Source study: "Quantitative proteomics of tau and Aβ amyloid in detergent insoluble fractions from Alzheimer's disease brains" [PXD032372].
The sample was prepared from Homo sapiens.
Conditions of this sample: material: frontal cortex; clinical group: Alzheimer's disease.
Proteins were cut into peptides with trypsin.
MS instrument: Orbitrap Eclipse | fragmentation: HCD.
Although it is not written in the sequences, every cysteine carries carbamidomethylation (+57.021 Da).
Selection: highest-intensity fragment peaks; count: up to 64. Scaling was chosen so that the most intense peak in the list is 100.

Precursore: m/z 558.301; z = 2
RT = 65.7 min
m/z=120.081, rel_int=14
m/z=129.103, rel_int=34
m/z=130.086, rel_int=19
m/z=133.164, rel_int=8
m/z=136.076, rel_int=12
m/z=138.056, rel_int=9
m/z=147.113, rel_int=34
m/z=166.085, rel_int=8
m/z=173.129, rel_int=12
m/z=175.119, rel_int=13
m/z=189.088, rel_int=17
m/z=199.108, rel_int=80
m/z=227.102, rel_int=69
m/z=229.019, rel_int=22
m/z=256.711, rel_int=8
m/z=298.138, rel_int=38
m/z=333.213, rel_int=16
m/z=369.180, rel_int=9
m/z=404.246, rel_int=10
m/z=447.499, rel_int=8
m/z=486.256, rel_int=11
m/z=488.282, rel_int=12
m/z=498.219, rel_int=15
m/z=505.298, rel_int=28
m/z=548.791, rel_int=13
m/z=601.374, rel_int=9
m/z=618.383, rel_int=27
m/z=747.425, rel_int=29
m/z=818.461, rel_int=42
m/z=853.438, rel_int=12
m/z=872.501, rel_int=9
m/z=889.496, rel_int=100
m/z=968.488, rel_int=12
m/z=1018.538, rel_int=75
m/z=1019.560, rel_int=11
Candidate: PEAAEITASVK (near certain, 99%)
Molecular formula: C48H82N12O18; Calculated monoisotopic mass: 1114.5870 Da; Cleavages seen: 9 of 10; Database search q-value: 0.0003; Protein: Protein RUFY3 (RUFY3, Q7L099); Protein positions: 141-151; Observed mass: 1114.587 Da
Marked peaks: y1 (147.11) | y3 (333.21) | y4 (404.25) | y5 (505.30) | y6 (618.38) | y7 (747.43) | y8 (818.46) | y9 (889.50) | y10 (1018.54) | b2 (227.10) | b3 (298.14) | b4 (369.18) | b5 (498.22) | y1-H2O (129.10) | y1-NH3 (130.09) | a2 (199.11)